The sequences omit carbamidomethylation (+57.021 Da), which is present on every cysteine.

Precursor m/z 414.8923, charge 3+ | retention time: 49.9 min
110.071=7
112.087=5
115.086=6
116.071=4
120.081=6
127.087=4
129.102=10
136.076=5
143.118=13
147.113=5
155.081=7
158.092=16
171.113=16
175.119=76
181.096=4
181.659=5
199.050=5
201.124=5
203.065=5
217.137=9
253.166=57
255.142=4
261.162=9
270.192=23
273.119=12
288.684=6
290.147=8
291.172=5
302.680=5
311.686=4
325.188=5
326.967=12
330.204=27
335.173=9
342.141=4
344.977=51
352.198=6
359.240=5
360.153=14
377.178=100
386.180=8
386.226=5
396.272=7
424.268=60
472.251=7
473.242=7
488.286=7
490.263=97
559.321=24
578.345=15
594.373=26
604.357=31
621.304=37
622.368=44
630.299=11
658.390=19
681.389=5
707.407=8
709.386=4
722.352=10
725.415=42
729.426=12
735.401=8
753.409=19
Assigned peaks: {"R-NH3 immonium": 112.087, "b2-NH3 2+": 127.087, "int PG": 155.081, "y1-NH3": 158.092, "y1": 175.119, "int IS": 201.124, "int SD": 203.065, "b2-NH3": 253.166, "b5 2+": 261.162, "b2": 270.192, "y2-NH3": 273.119, "y2": 290.147, "b6-H2O 2+": 302.680, "b6 2+": 311.686, "y3-NH3": 360.153, "y3": 377.178, "a4": 396.272, "b4": 424.268, "y4-H2O": 472.251, "y4": 490.263, "a6": 594.373, "b6-H2O": 604.357, "y5": 621.304, "b6": 622.368, "y6": 722.352, "a7": 725.415, "b7-H2O": 735.401, "b7": 753.409}
ID: LRPGPTMISDR
Estimated confidence: 99%
Close rivals: none
Elemental formula: C52H91N17O16S
Calculated monoisotopic mass: 1241.6550 Da
Precursor error: +0.0 ppm
Share of listed intensity explained: 67%
Backbone bonds with an ion: 8 of 10
Source protein: NADH-quinone oxidoreductase subunit D (nuoD, P9WJH5)
Organism: Mycobacterium tuberculosis
Neutral mass: 1241.655 Da
Stretches of unproven order: L1-R2, P3-G4

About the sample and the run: Organism(s): Mycobacterium tuberculosis H37Rv. Cleaved with trypsin. Run on Orbitrap Eclipse.